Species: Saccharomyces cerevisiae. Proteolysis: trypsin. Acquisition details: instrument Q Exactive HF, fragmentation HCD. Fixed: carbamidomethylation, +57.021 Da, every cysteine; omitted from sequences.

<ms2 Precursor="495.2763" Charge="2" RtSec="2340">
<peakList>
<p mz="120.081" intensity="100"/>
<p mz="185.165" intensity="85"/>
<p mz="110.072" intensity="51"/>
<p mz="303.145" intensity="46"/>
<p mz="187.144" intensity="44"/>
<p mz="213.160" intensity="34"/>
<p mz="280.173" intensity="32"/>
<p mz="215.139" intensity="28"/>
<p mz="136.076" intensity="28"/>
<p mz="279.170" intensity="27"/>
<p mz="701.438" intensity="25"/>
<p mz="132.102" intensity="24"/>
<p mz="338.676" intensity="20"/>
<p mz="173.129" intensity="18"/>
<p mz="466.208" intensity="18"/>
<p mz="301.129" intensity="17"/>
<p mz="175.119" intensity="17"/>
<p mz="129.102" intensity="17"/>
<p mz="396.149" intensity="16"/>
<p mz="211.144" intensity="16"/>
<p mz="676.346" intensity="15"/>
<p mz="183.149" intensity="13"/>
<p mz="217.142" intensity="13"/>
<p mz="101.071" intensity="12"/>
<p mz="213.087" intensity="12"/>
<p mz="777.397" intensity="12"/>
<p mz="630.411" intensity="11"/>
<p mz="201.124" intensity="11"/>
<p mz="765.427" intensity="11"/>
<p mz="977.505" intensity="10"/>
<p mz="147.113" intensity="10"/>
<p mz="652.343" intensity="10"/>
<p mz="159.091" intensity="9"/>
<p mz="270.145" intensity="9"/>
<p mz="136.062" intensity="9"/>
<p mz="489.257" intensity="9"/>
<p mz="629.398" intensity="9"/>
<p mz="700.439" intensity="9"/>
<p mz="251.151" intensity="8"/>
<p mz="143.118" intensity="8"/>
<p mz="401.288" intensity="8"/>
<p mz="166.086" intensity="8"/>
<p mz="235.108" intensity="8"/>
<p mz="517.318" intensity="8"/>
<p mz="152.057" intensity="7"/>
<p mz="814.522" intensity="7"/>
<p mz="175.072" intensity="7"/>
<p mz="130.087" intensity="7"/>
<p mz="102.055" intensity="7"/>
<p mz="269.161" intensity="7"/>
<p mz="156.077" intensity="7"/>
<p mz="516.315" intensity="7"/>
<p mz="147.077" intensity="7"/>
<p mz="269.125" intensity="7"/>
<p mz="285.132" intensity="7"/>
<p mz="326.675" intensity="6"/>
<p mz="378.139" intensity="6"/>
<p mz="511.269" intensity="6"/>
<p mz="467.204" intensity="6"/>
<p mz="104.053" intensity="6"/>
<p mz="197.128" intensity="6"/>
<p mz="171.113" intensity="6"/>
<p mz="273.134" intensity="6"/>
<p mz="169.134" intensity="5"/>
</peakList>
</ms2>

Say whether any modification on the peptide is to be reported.
No, there is none to report.

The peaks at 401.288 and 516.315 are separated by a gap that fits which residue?
Observed difference: 115.027. Matching residue: aspartate (D). Residue mass: 115.027.

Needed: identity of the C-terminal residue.
Arginine, R.

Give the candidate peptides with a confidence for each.
LVTCDLLR (prob. 98%)

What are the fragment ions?
y1	175.12
a2	185.17
b2	213.16
y5 2+	338.68
y3	401.29
y4	516.32
y5	676.35
y6	777.40

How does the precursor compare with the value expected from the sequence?
Calculated m/z: 495.2761; error: +0.5 ppm.

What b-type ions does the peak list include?
b2.

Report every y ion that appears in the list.
y1, y3, y4, y5 and y6.

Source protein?
DNA mismatch repair protein MLH1 (MLH1, P38920), residues 266 to 273.